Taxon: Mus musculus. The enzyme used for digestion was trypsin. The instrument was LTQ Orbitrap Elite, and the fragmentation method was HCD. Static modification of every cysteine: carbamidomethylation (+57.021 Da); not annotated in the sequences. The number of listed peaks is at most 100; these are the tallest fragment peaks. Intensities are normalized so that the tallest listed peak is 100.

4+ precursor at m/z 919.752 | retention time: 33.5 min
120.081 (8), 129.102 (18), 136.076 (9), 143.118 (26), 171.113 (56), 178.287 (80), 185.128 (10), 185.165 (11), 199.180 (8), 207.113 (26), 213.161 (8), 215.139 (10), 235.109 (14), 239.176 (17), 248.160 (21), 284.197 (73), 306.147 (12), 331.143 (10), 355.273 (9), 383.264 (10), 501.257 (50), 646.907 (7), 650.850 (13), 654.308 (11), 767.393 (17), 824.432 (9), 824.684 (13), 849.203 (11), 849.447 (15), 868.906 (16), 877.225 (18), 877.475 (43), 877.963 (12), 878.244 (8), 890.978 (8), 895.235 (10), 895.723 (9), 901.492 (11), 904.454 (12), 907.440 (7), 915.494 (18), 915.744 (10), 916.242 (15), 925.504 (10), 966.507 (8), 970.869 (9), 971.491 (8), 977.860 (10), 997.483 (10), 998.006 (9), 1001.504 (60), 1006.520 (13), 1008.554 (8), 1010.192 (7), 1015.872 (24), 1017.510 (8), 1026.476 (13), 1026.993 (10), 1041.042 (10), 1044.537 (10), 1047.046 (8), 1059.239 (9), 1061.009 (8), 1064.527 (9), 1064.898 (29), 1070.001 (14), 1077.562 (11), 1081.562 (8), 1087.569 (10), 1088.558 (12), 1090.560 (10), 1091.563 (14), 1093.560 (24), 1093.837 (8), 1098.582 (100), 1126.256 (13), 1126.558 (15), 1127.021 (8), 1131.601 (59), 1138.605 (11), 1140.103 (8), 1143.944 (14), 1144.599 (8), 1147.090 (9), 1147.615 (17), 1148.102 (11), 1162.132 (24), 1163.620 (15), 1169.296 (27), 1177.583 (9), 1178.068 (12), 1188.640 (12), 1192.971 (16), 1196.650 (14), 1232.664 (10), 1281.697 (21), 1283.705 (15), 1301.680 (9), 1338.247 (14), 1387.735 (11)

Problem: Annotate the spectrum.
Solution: 248.16 (y2) | 654.31 (y5) | 767.39 (y6) | 904.45 (y7) | 1001.50 (y8) | 501.26 (y8^2) | 650.85 (y11^2) | 1162.13 (y20^2) | 901.49 (y23^3) | 977.86 (y26^3) | 1015.87 (y27^3) | 1064.90 (y28^3) | 1098.58 (y29^3) | 1131.60 (y30^3) | 1169.30 (y31^3) | 877.23 (y31^4) | 1192.97 (y32^3) | 171.11 (b2) | 284.20 (b3) | 383.26 (b4) | 1281.70 (b24^2) | 1338.25 (b25^2) | 129.10 (y1-H2O) | 143.12 (a2) | 355.27 (a4) | 915.49 (parent-NH3^4) | 185.13 (int. AL) | 185.17 (int. LV-CO) | 213.16 (int. LV) | 120.08 (Imm-F) | 136.08 (Imm-Y) | 877.48 (y31^4 isotope) | 915.74 (parent-NH3^4 isotope)

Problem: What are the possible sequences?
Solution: VALVTFNSAAHNKPSLIRDLLDSVLPHLYNETK
How sure: almost certain, 99%